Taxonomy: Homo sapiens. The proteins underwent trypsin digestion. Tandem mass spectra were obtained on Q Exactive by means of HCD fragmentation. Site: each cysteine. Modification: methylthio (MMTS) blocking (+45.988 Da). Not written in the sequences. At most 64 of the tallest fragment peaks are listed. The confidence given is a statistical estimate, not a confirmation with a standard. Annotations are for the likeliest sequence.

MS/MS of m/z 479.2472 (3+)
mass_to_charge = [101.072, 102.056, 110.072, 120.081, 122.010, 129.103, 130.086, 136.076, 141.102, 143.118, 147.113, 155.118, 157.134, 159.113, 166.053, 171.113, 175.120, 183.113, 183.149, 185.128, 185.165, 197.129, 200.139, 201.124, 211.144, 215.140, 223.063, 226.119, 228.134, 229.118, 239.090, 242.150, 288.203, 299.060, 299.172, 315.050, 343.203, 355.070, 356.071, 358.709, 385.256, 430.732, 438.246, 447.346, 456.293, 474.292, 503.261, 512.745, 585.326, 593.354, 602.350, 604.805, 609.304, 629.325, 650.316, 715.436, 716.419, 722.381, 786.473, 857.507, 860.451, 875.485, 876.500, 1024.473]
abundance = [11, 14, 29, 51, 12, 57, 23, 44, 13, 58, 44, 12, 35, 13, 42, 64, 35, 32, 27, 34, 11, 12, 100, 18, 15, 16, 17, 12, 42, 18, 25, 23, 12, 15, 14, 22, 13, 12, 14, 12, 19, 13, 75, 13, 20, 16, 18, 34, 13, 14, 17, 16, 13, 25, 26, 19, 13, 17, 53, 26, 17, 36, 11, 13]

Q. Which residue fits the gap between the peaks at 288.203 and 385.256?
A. The observed gap, 97.053, agrees with the residue mass of proline (P), 97.053.

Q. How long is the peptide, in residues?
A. Residue count: 13.

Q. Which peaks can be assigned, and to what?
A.
y1+: 175.120
y2+: 288.203
y3+: 385.256
y4+: 456.293
y5+: 593.354
y8+: 875.485
y8++: 438.246
y9+: 1024.473
y9++: 512.745
y11++: 604.805
b2+: 228.134
b3+: 299.172
a2+: 200.139
immonium H: 110.072

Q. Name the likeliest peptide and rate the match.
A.
1) NLALCPANHAPLR [99%]

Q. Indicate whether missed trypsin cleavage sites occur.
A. The peptide contains none.

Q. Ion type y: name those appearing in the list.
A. y1, y2, y3, y4, y5, y8, y9 and y11.

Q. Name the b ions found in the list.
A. b2 and b3.